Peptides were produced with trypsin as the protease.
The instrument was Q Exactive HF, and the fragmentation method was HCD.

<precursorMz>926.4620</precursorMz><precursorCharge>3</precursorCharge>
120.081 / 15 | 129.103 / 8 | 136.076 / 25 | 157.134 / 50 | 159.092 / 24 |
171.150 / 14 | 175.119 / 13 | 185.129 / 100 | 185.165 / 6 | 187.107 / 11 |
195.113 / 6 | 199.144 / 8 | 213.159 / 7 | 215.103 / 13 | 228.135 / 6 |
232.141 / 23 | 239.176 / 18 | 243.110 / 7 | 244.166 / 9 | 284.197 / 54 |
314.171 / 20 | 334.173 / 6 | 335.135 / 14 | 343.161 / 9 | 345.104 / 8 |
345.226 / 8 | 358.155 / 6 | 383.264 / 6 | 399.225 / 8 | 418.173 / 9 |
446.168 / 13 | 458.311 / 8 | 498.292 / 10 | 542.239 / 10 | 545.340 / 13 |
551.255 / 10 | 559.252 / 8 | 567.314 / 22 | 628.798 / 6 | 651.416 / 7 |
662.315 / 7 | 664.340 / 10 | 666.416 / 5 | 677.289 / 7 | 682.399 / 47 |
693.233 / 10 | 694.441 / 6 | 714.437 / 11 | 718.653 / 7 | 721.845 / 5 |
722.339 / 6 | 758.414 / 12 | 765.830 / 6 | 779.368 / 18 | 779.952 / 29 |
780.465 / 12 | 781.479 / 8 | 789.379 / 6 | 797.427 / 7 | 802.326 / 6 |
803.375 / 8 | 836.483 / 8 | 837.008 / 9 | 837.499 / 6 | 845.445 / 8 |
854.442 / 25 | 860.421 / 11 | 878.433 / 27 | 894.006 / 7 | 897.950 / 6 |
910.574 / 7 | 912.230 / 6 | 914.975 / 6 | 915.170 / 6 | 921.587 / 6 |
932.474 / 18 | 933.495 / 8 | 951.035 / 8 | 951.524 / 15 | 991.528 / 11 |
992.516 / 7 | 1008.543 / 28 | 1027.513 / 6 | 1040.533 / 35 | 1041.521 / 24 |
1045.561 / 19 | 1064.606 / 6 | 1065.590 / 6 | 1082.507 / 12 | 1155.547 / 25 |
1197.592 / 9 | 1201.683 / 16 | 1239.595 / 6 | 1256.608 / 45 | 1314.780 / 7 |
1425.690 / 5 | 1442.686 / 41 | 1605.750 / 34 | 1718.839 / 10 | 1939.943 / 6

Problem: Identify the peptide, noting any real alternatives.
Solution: ALVVDVQNGYLYWTDWGDHSLIGR [almost certain, 99%]

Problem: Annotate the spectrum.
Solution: 175.119 y1, 232.141 y2, 345.226 y3, 458.311 y4, 545.340 y5, 682.399 y6, 797.427 y7, 854.442 y8, 1040.533 y9, 1155.547 y10, 1256.608 y11, 628.798 y11^2, 1442.686 y12, 721.845 y12^2, 1605.750 y13, 803.375 y13^2, 1718.839 y14, 185.129 b2, 284.197 b3, 383.264 b4, 498.292 b5, 1239.595 y11-NH3, 1082.507 y18-NH3^2, 1041.521 b10-H2O, 157.134 a2, 171.150 internal-VV-CO, 185.165 internal-LV-CO, 187.107 internal-VD-CO, 199.144 internal-VV, 213.159 internal-LV, 215.103 internal-VD, 228.135 internal-VQ, 243.110 internal-QN, 314.171 internal-VVD, 335.135 internal-NGY, 343.161 internal-DVQ, 136.076 imm Y, 159.092 imm W

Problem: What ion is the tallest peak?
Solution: You are looking at b2 at m/z 185.129, which corresponds to the first 2 residues (AL), charge 1+.